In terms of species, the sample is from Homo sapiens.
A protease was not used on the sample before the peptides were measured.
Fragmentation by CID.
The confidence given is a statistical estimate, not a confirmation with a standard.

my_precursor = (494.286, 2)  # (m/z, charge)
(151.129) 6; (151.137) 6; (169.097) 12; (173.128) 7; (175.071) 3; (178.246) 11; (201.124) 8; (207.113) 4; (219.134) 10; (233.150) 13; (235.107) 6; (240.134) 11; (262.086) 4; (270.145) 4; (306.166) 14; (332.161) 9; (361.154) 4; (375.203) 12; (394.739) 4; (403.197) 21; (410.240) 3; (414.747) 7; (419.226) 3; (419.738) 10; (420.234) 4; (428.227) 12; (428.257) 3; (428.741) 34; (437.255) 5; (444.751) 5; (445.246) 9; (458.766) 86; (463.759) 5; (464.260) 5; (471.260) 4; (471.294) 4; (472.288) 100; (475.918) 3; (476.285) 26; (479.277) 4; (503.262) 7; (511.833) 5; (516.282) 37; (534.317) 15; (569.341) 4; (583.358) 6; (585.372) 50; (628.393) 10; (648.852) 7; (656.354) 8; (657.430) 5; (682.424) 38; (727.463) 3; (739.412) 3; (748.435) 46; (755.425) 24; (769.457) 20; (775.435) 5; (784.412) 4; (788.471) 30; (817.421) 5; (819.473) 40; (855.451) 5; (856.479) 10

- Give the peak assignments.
  219.134 y2 +SL, 472.288 y4 +PR, 585.372 y5 +L, 748.435 y6 +Y, 819.473 y7 +A, 410.240 y7^2+, 458.766 y8^2+ +P, 169.097 b2 +AP, 240.134 b3 +A, 403.197 b4 +Y, 516.282 b5 +L, 428.741 b8^2+ +PRS, 201.124 y2-H2O, 375.203 a4, 207.113 internal AY-CO, 235.107 internal AY, 332.161 internal PAY, 445.246 internal PAYL

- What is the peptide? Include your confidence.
  1) APAYLPRSL (confident)
Looks chimeric with: LVRDVVSSL [z=2] - 306.166 y3, 583.358 b5, 682.424 b6, 769.457 b7, 775.435 y7